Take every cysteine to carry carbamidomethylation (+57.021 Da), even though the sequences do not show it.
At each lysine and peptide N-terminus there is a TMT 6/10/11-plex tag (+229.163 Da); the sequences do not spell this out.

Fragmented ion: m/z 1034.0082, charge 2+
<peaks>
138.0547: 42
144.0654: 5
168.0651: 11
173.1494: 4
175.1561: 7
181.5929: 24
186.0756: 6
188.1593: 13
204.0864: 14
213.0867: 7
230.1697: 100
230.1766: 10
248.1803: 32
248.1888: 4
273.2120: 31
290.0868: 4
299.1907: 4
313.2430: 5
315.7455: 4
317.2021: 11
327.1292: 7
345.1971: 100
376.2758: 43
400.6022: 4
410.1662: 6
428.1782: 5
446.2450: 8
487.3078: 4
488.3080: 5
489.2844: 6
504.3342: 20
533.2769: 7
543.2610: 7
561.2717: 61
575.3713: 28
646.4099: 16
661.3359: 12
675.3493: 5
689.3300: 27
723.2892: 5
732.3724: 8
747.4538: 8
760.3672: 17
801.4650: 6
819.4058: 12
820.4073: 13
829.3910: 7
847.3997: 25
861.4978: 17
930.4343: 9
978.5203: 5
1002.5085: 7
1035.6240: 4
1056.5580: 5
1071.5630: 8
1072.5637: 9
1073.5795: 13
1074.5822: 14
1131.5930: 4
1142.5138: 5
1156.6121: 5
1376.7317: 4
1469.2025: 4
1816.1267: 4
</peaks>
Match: N(deam)TDQASM(ox)PDNTAAQK
Reliability: 0.98
Next best: none in contention
Formula: C78[13C]8H141N21[15N]2O33S; Calculated mass: 2065.9992 Da; Precursor mass error: +1.3 ppm; Matched intensity: 66%; Measured neutral mass: 2066.002 Da
Annotated peaks:
* 376.28 = y1
* 504.33 = y2
* 575.37 = y3
* 646.41 = y4
* 747.45 = y5
* 861.50 = y6
* 1073.58 = y8
* 345.20 = b1
* 446.25 = b2
* 561.27 = b3
* 689.33 = b4
* 760.37 = b5
* 847.40 = b6
* 487.31 = y2-NH3
* 1056.56 = y8-NH3
* 1156.61 = y9-CH4SO
* 543.26 = b3-H2O
* 829.39 = b6-H2O
* 930.43 = b7-CH4SO
* 1142.51 = b9-CH4SO
* 317.20 = a1
* 533.28 = a3
* 661.34 = a4
* 732.37 = a5
* 819.41 = a6
* 213.09 = int(PD)
* 327.13 = int(PDN)
* 428.18 = int(PDNT)
* 230.17 = cleaved tag
* 1074.58 = y8 13C

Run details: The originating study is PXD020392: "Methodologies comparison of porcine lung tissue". Sample source (organism): Sus scrofa domesticus. The study compares lung proteomes of control pigs and pigs that breathed hydrogen sulfide, using this as a test case for MS2, SPS-MS3 and real-time-search MS3 acquisition of TMT-labelled peptides. All conditions are pooled in one TMT 11-plex, so each run holds a mix of control and H2S samples and differs only in acquisition method. Cleaved with trypsin. MS instrument: Orbitrap Fusion Lumos | fragmentation: HCD.